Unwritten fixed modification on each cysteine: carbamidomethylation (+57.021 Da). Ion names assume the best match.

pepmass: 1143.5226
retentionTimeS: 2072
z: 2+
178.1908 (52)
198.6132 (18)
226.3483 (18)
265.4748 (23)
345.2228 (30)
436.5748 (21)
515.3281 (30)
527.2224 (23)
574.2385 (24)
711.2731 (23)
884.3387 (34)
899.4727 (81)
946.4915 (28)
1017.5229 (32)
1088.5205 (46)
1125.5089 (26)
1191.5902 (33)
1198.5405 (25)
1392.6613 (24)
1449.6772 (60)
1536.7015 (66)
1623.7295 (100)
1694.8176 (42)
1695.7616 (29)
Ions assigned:
345.2228,y3 +LGR
515.3281,y5 +GL
946.4915,y9
1017.5229,y10 +A
1191.5902,y12 +SS
1392.6613,y14 +SN
1449.6772,y15 +G
1536.7015,y16 +S
1623.7295,y17 +S
574.2385,b7-18
Matches:
1. STSTGSAASSGSNSSASSEQGLLGR, probability 0.90
Formula: C87H148N30O42 | Theoretical neutral mass: 2285.0367 Da | Precursor mass error: -2.7 ppm | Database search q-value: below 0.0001 | Protein match: Protein sprouty homolog 1 (SPRY1, O43609) | Measured neutral mass: 2285.031 Da

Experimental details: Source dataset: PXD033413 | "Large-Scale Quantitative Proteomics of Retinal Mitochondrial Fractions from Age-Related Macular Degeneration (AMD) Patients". This one is from Homo sapiens. Sample details: material: retinal pigment epithelium, organelle-enriched fraction; clinical group: no AMD (Minnesota Grading System stage 1). The peptides result from digestion with trypsin. MS instrument: Orbitrap Fusion Lumos.